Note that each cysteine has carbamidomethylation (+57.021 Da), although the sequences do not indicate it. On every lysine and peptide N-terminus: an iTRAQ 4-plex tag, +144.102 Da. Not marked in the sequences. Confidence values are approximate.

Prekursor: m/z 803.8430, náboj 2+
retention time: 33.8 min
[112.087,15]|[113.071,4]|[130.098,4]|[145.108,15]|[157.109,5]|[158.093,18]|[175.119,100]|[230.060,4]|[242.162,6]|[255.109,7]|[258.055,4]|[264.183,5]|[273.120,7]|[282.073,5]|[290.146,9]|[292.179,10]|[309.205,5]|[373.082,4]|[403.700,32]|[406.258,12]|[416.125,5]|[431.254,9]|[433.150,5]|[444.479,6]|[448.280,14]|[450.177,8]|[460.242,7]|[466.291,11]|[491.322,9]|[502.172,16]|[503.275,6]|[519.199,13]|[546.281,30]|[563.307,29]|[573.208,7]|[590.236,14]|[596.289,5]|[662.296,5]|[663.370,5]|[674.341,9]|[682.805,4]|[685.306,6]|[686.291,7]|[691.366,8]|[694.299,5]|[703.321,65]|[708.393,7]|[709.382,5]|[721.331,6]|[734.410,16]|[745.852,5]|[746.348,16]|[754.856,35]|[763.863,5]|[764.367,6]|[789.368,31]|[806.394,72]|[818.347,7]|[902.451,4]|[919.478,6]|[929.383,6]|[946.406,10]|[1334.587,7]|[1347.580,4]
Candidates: {"FRDQDLAS(+79.97)CDR": "almost certain"}
PTMs: phosphorylation on S8 | Calculated mass: 1605.6729 Da | Precursor mass error: -0.9 ppm | Intensity explained: 73% | Backbone bonds with an ion: 9 of 10 | Protein match: Putative RNA-binding protein Luc7-like 2 (LUC7L2, Q9Y383)
Peak labels:
112.087  imm. R-NH3
145.108  intact tag
157.109  y1-H2O
158.093  y1-NH3
175.119  y1
264.183  a1
273.120  y2-NH3
290.146  y2
292.179  b1
403.700  b5++
431.254  b2-NH3
433.150  y3-NH3
448.280  b2
450.177  y3
460.242  b6++
519.199  y4-H3PO4
546.281  b3-NH3
563.307  b3
590.236  y5-H3PO4
663.370  a4
674.341  b4-NH3
691.366  b4
703.321  y6-H3PO4
754.856  precursor-H3PO4++
789.368  b5-NH3
806.394  b5
818.347  y7-H3PO4
902.451  b6-NH3
919.478  b6
946.406  y8-H3PO4
1334.587  b10-H3PO4

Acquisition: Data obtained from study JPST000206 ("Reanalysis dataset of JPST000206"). Organism: Homo sapiens. The sample: strain: HCT116; material: cells; extract: IMAC phosphopeptide enrichment; itraq mix: metastatic clone (116, 117) and non-metastatic parent clone (114, 115). Peptides were generated by digestion with trypsin. Acquisition instrument: LTQ Orbitrap Velos.